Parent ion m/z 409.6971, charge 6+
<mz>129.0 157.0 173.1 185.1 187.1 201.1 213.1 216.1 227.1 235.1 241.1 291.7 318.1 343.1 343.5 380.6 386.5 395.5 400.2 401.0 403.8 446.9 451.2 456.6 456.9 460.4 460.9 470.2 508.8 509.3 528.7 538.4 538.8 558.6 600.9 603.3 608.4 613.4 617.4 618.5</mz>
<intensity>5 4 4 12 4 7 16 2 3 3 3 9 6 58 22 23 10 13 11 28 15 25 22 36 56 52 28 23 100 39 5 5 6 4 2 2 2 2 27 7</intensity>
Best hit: GVRPATAEELAHGHPHGAGAHEHD
P(correct): 90%
Molecular formula: C103H153N37O34; Calculated mass: 2452.1381 Da; Precursor error: +0.4 ppm; Matched intensity: 23%; Taxon: Acidithiobacillus caldus; Measured neutral mass: 2452.139 Da; Stretches of unproven order: G1-A5, A7-E9, L10-P15, H16-H21, E22-D24
Interpreted peaks:
129.0  a2
241.1  b5 2+
291.7  b6 2+
400.2  y3
456.6  b9 2+
508.8  b15 3+

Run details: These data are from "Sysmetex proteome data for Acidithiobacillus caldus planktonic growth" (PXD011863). The origin of the sample is Acidithiobacillus caldus. Conditions of this sample: material: planktonic cells. Protease used: trypsin. Tandem mass spectra were obtained on LTQ Orbitrap Elite. Fragment m/z values are accurate only to about 0.5.